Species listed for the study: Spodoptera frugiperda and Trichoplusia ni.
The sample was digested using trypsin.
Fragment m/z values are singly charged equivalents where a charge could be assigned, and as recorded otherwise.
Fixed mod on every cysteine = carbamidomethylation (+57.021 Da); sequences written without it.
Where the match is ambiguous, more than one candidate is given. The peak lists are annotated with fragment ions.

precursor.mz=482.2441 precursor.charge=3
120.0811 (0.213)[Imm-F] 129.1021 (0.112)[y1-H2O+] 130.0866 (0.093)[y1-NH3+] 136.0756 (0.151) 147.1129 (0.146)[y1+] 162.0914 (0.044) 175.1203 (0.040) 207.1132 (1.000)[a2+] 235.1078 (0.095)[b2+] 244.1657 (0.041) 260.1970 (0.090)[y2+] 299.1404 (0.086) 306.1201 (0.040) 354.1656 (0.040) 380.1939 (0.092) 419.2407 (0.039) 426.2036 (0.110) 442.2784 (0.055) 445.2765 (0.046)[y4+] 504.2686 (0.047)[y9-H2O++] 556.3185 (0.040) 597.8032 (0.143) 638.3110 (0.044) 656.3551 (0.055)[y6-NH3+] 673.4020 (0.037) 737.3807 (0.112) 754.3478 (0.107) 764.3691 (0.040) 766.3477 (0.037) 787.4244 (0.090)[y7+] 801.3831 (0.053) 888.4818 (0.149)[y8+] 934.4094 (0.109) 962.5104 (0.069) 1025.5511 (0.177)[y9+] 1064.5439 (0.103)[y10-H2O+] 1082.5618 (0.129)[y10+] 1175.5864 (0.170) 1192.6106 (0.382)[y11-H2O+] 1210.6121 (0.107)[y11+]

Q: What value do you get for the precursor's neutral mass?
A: Computed: 1443.710 Da. Method: (m/z − 1.00728) × 3.

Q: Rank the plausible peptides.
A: SFQGHTNEVNAIK [confident, 99%]

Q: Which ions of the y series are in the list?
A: y1, y2, y4, y7, y8, y9, y10 and y11.

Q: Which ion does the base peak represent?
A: The peak at m/z 207.1132 is the ion a2+, which here means the first 2 residues (SF), charge 1+, minus CO.

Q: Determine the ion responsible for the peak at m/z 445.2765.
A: The peak at m/z 445.2765 is the ion y4+, which here means the last 4 residues (NAIK), charge 1+.

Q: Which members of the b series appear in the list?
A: b2.